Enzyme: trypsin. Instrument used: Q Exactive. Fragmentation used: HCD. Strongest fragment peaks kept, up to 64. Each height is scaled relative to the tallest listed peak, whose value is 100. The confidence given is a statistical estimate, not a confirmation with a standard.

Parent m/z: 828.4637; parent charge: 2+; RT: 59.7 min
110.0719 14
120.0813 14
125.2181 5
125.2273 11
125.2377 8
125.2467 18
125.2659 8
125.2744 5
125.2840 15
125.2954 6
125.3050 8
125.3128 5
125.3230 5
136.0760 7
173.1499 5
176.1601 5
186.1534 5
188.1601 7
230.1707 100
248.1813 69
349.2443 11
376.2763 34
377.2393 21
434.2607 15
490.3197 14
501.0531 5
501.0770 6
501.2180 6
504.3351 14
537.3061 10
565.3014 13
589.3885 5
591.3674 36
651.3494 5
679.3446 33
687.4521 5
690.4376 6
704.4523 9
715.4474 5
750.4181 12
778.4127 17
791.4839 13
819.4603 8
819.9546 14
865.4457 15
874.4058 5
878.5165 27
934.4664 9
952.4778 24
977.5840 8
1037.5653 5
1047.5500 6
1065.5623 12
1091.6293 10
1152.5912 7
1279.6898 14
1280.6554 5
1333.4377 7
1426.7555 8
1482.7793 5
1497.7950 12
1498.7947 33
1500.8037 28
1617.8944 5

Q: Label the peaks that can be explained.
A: {"immonium F": 120.0813, "intact tag": 230.1707, "a1": 349.2443, "y1": 376.2763, "b1": 377.2393, "b2": 434.2607, "y2": 504.3351, "a3": 537.3061, "b3": 565.3014, "y3": 591.3674, "a4": 651.3494, "b4": 679.3446, "y4": 704.4523, "a5": 750.4181, "b5": 778.4127, "y5": 791.4839, "parent-H2O++": 819.4603, "parent-NH3++": 819.9546, "b6": 865.4457, "y6": 878.5165, "b7-H2O": 934.4664, "b7": 952.4778, "y7": 977.5840, "a8": 1037.5653, "b8-H2O": 1047.5500, "b8": 1065.5623, "y8": 1091.6293, "b9": 1152.5912, "y10": 1279.6898, "b10": 1280.6554}

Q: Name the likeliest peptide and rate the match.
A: (+229.16)-FGMNVSSISQK(+229.16)
Match confidence: confident, 99%

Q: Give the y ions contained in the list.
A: y1, y2, y3, y4, y5, y6, y7, y8 and y10.

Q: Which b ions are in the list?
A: b1, b2, b3, b4, b5, b6, b7, b8, b9 and b10.

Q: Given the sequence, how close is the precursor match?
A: Theoretical m/z 828.4632; mass error +0.6 ppm.

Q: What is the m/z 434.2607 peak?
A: m/z 434.2607 corresponds to b2, i.e. the first 2 residues (FG), charge 1+.